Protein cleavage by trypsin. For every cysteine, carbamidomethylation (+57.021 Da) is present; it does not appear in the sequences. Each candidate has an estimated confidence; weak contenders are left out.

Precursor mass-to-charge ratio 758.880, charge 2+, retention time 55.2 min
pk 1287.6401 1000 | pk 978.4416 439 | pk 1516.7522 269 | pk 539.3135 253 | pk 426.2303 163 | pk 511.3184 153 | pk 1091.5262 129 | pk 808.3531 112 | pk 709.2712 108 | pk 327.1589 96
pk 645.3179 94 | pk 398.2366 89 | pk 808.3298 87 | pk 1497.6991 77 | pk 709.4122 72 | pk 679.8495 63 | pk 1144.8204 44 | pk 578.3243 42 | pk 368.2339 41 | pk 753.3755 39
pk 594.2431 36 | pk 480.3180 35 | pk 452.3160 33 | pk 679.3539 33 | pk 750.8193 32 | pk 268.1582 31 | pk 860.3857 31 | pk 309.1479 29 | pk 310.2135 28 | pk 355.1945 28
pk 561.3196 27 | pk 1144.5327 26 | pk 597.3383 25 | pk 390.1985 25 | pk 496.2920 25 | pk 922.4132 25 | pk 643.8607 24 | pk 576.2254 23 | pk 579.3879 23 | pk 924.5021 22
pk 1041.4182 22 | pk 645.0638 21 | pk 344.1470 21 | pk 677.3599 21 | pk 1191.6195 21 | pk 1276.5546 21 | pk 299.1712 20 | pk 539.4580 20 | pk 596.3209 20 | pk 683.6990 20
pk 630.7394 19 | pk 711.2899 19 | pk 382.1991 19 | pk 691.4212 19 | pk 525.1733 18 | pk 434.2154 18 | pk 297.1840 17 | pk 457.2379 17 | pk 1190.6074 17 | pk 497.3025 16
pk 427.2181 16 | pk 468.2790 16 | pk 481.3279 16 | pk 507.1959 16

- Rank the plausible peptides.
  TGAPVIGLVDCAGMR
Estimated confidence: 0.99

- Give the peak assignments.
  y4 at 434.2154; y5 at 594.2431; y6 at 709.2712; y7 at 808.3298; y9 at 978.4416; y10 at 1091.5262; y11 at 1190.6074; y12 at 1287.6401; y13^2 at 679.8495; b4 at 327.1589; b5 at 426.2303; b6 at 539.3135; b8 at 709.4122; b4-H2O at 309.1479; b7-H2O at 578.3243; b8-H2O at 691.4212; a4 at 299.1712; a5 at 398.2366; a6 at 511.3184; parent at 1516.7522; PVIGL internal at 480.3180; y11 isotope at 1191.6195

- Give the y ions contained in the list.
  y4, y5, y6, y7, y9, y10, y11, y12 and y13.

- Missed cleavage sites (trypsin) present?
  Count: 0.

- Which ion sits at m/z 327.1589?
  The peak at m/z 327.1589 is assigned to b4, which represents the first 4 residues (TGAP), charge 1+.